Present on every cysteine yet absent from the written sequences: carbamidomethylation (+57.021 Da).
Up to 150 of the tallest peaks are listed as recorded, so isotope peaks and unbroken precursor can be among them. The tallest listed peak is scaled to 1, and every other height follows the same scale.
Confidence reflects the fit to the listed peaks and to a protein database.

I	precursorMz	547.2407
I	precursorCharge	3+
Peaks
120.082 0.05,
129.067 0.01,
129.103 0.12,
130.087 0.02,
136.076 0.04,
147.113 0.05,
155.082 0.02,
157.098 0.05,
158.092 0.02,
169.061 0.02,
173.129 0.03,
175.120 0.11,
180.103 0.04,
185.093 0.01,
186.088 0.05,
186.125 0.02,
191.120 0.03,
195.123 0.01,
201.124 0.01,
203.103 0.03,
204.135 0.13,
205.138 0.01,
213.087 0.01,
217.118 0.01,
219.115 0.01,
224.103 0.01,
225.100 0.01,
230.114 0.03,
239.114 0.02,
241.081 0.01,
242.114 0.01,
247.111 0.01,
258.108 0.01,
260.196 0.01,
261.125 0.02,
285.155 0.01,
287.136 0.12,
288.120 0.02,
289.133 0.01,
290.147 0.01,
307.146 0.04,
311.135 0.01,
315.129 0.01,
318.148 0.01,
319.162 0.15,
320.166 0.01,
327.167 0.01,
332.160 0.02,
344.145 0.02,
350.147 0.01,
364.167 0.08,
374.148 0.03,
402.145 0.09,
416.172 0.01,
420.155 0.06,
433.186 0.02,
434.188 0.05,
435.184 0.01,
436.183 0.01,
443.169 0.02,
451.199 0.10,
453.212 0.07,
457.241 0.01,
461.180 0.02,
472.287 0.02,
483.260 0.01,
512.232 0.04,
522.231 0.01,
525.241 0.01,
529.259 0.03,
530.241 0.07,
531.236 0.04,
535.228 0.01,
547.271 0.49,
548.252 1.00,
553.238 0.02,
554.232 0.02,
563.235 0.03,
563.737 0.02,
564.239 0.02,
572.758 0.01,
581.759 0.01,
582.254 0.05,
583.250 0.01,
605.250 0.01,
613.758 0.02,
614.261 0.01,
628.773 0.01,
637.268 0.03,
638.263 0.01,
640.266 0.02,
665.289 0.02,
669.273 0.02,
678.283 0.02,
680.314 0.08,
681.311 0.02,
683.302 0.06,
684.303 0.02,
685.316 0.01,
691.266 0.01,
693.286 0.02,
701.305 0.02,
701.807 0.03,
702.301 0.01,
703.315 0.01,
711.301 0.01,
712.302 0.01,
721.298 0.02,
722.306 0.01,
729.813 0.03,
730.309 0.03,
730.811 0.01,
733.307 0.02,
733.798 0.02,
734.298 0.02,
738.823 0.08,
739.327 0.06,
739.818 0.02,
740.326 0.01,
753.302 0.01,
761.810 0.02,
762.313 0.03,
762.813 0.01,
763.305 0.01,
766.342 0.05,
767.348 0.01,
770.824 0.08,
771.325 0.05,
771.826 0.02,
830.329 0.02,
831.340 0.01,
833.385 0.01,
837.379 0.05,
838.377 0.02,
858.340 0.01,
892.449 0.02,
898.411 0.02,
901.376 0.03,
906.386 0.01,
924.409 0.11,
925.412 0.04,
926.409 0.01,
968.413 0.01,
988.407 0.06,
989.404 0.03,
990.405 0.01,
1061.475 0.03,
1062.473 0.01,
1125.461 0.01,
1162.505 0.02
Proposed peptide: VGQETHSAM[Oxidation]TEYDR, 99%
Modified residues: oxidation on M9
Chemical formula: C66H102N20O27S
Calculated monoisotopic mass: 1638.6944 Da
Explained intensity: 31%
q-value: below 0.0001
Stretches of unproven order: none
Interpreted peaks: 129.103: a2, 136.076: Y immonium, 157.098: b2, 158.092: y1-NH3, 175.120: y1, 285.155: b3, 290.147: y2, 315.129: internal-GQE, 318.148: b6-NH3²⁺, 443.169: internal-HSAM[Oxidation], 453.212: y3, 531.236: y9-CH4SO²⁺, 554.232: y9-H2O²⁺, 563.235: y9²⁺, 563.737: y9²⁺ M+1, 564.239: y9²⁺ M+2, 581.759: y10-CH4SO²⁺, 582.254: y4, 605.250: y10-NH3²⁺, 613.758: y10²⁺, 614.261: y10²⁺ M+1, 665.289: y5-H2O, 669.273: y11-H2O²⁺, 678.283: y11²⁺, 683.302: y5, 684.303: y5 M+1, 733.307: b13²⁺, 733.798: y12-NH3²⁺, 734.298: y12-NH3²⁺ M+1, 738.823: y13-CH4SO²⁺, 739.327: y13-CH4SO²⁺ M+1, 761.810: y13-H2O²⁺, 762.313: y13-NH3²⁺, 762.813: y13-NH3²⁺ M+1, 766.342: y6-CH4SO, 767.348: y6-CH4SO M+1, 770.824: y13²⁺, 771.325: y13²⁺ M+1, 771.826: y13²⁺ M+2, 830.329: y6, 837.379: y7-CH4SO, 838.377: y7-CH4SO M+1, 901.376: y7, 924.409: y8-CH4SO, 925.412: y8-CH4SO M+1, 926.409: y8-CH4SO M+2, 988.407: y8, 989.404: y8 M+1, 990.405: y8 M+2, 1061.475: y9-CH4SO, 1062.473: y9-CH4SO M+1, 1125.461: y9

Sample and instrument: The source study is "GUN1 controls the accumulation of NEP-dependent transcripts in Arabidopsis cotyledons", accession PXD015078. The specimen is from Arabidopsis thaliana. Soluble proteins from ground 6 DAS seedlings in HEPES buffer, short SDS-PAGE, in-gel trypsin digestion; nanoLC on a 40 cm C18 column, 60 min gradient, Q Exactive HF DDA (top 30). Sample details: strain: Col-0; genotype: wild type; material: seedlings (cotyledons); treatment: none (no lincomycin); time: 6 days after sowing; extract: soluble protein fraction. The proteins underwent trypsin digestion.